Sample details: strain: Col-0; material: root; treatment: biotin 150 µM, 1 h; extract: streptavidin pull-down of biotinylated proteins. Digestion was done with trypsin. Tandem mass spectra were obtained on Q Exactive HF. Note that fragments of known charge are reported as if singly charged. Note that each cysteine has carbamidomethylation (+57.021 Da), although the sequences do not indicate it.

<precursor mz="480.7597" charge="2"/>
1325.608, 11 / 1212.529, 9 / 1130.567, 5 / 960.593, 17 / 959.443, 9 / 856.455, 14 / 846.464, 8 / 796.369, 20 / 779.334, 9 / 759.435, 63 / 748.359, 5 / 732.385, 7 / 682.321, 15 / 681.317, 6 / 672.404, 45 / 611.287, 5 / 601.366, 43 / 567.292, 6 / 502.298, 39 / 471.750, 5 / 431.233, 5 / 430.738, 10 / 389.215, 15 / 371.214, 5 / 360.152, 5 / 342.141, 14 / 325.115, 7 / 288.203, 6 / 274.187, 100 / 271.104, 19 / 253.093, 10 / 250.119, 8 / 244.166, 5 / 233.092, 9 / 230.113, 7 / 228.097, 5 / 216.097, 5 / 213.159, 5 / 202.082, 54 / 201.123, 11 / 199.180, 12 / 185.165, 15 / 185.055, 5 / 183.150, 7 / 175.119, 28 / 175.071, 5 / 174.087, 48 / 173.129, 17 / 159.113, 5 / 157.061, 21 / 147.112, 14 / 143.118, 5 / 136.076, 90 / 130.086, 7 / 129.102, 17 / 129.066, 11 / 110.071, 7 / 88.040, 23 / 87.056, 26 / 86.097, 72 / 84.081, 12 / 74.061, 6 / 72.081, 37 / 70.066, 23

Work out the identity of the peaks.
175.119 → y1 +R
274.187 → y2 +V
389.215 → y3 +D
502.298 → y4 +L
601.366 → y5 +V
672.404 → y6 +A
759.435 → y7 +S
846.464 → y8 +S
202.082 → b2 +NS
360.152 → b4 +SA
371.214 → y7-H2O 2+
185.055 → b2-NH3
271.104 → b3-H2O
342.141 → b4-H2O
87.056 → a1
174.087 → a2
471.750 → p-H2O 2+
157.061 → SS-H2O internal
175.071 → SS internal
185.165 → VL-CO internal
213.159 → VL internal
72.081 → V immonium
86.097 → L/I immonium
88.040 → D immonium

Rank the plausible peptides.
NSSAVLDVR - almost certain